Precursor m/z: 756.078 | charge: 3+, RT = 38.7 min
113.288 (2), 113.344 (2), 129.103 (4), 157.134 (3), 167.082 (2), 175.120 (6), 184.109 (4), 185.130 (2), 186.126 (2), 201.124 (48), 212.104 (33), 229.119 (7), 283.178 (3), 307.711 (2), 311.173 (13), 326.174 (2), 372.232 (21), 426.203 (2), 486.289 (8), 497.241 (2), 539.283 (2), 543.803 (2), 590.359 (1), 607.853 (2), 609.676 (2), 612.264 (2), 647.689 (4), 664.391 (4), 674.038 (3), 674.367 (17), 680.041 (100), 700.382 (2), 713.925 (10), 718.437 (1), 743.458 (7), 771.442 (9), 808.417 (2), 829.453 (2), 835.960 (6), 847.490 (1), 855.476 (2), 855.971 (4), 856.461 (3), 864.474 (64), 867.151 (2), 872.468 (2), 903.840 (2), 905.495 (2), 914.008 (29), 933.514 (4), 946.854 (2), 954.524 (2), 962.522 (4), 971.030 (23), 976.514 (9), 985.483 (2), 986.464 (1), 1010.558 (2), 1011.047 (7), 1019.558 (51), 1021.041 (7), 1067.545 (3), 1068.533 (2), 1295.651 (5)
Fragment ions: 175.120 [y1 +R], 307.711 [y5++], 743.458 [y6 +E], 372.232 [y6++], 486.289 [y8++ +LD], 543.803 [y9++ +D], 607.853 [y10++ +K], 664.391 [y11++ +L], 713.925 [y12++ +V], 771.442 [y13++ +D], 835.960 [y14++ +E], 864.474 [y15++ +G], 914.008 [y16++ +V], 971.030 [y17++ +N], 647.689 [y17+++], 1019.558 [y18++ +P], 680.041 [y18+++], 229.119 [b2 +DI], 326.174 [b3 +P], 539.283 [b5 +NV], 1295.651 [b12], 855.476 [y15-H2O++], 855.971 [y15-NH3++], 905.495 [y16-NH3++], 962.522 [y17-NH3++], 1010.558 [y18-H2O++], 1011.047 [y18-NH3++], 201.124 [a2], 184.109 [PN-CO internal], 212.104 [PN internal], 311.173 [PNV internal], 497.241 [PNVGE internal], 612.264 [PNVGED internal]
Call: DIPNVGEDVLKDLDERGIIR (99%)
Calculated mass: 2265.1965 Da
Share of listed intensity explained: 84%
Backbone bonds with an ion: 14 of 19
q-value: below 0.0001
Protein: DNA-directed RNA polymerase subunit beta (rpoB, A0A8S0VVU2)
Residues: 716-735
Protein's organism: Acididesulfobacillus acetoxydans

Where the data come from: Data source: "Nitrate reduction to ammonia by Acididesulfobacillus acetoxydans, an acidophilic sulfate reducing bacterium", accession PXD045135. In terms of species, the sample is from Acididesulfobacillus acetoxydans. The sample: strain: DSM 29876; material: cells; medium: anoxic basal medium with glycerol and yeast extract; time: mid-exponential phase; treatment: sulfate as electron acceptor (20 mM sulfate). Digested with trypsin. Fragmentation was carried out by HCD, with Orbitrap Exploris 480 as the instrument.